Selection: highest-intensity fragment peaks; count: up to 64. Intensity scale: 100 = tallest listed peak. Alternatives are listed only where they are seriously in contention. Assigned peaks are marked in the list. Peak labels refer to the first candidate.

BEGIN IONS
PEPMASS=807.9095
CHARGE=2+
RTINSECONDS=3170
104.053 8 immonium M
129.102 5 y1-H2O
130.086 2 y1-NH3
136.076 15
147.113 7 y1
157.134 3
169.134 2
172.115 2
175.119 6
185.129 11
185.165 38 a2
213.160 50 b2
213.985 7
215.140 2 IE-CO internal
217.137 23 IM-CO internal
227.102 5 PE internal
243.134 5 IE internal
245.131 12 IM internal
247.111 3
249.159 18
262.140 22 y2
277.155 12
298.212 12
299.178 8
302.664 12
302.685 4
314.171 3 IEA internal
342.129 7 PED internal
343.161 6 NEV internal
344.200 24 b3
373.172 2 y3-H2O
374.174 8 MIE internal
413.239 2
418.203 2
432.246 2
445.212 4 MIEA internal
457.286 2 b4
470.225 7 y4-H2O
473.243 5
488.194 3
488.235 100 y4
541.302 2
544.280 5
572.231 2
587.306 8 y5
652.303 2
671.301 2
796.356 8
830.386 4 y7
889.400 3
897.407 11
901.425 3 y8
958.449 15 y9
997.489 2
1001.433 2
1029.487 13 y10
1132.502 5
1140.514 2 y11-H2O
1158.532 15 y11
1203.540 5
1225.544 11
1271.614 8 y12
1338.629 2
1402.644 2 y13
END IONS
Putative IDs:
  VIMIEAGANEVPEDK (prob. 99%)
Modifications: none
Error: +4.6 ppm
Bonds covered: 11 of 14
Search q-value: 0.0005
Residues the ladder does not order: V1-I2, N9-E10, P12-E13

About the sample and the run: Faecal microbial cells extracted in phosphate/Tween buffer, SDS lysis with bead beating, acetone/methanol precipitation, LysC/trypsin digestion, C18 StageTips; EASY-nLC 1200 with 20 cm C18 column, 113 min gradient, Q Exactive HF top-12 DDA with HCD. Experimental condition: organism: mouse gut metagenome; material: faeces. Digestion enzyme: trypsin. Instrument: Q Exactive HF, HCD.